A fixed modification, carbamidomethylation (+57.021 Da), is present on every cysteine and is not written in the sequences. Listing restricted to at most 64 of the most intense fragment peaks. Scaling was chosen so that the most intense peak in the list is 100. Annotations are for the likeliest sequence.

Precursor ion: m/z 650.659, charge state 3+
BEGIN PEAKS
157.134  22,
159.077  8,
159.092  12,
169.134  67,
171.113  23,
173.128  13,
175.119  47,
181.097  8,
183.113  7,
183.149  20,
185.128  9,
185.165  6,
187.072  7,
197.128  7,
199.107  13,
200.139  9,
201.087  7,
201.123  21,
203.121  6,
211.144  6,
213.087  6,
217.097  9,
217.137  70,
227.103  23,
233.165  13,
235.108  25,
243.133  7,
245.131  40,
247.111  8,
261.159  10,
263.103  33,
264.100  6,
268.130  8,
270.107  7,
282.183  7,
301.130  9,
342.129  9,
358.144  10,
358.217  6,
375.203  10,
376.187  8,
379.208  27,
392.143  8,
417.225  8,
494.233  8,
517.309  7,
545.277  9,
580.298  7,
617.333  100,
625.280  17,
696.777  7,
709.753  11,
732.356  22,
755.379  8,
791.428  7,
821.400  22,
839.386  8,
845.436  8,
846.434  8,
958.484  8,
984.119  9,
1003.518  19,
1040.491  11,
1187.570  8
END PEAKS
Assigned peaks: 217.137 a2, 245.131 b2, 342.129 internal DEP, 358.144 internal PEM, 358.217 b3, 376.187 internal LFD, 392.143 internal FDE, 617.333 y5, 732.356 y6, 845.436 y7, 846.434 y7 iso1, 1003.518 y9
Top candidate: IMLFDEPTSALDPEMIK
How sure: 90%
Modified residues: none
Cleavages seen: 6 of 16
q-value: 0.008
From protein: Glutamate/glutamine/aspartate/asparagine ABC transporter, ATP-binding protein (SPO0522, Q5LW21)
Protein's organism: Ruegeria pomeroyi
Neutral mass: 1948.955 Da
Order not shown by the fragments: I1-M2, F4-T8, S9-A10, P13-K17

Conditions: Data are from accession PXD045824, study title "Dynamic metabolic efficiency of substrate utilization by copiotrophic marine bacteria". The study's record names Alteromonas macleodii and Ruegeria pomeroyi DSS-3. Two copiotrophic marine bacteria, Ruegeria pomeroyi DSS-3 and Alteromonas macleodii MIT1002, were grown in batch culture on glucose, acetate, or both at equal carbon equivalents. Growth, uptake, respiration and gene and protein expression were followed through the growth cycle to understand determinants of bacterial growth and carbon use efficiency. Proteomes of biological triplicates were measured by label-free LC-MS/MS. Sample details: strain: DSS-3; material: cells; medium: acetate. Digestion protease: trypsin. Measured on Orbitrap Fusion.